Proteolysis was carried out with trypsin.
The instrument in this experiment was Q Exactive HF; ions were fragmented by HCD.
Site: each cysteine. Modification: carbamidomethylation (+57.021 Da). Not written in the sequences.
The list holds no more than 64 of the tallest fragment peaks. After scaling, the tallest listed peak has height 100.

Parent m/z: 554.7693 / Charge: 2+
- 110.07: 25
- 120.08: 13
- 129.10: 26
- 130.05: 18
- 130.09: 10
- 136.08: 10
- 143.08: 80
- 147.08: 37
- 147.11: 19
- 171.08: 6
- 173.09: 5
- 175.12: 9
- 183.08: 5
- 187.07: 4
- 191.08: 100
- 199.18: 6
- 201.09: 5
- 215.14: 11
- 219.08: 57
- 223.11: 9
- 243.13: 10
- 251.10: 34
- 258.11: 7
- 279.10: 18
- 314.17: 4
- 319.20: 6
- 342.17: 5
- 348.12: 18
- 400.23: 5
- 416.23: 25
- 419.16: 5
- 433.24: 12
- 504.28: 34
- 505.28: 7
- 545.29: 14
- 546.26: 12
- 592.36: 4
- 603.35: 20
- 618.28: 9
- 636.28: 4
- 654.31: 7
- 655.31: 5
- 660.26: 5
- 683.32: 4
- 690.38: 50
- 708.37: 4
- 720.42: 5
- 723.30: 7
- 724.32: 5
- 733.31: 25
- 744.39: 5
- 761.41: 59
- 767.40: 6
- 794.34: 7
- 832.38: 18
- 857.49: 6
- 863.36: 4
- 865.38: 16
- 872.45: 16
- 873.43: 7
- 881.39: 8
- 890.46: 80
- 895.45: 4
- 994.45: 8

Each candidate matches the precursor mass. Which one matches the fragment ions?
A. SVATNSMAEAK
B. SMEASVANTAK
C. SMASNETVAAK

It's B: SMEASVANTAK.

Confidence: secure
Fragment assignments:
191.08: a2
890.46: y9
761.41: y8
219.08: b2
690.38: y7
504.28: y5
129.10: y1-H2O
603.35: y6
147.11: y1
348.12: b3
872.45: y9-H2O
546.26: prec-NH3²⁺
433.24: y4
130.09: y1-NH3
873.43: y9-NH3
319.20: y3
173.09: int TA
744.39: y8-NH3
183.08: int EA-H2O
419.16: b4
201.09: int EA
Likely also present: DYVDSDPSGR [z=2] - y1 175.12, b2 279.10, y4 416.23, y6 618.28, y7 733.31, y8 832.38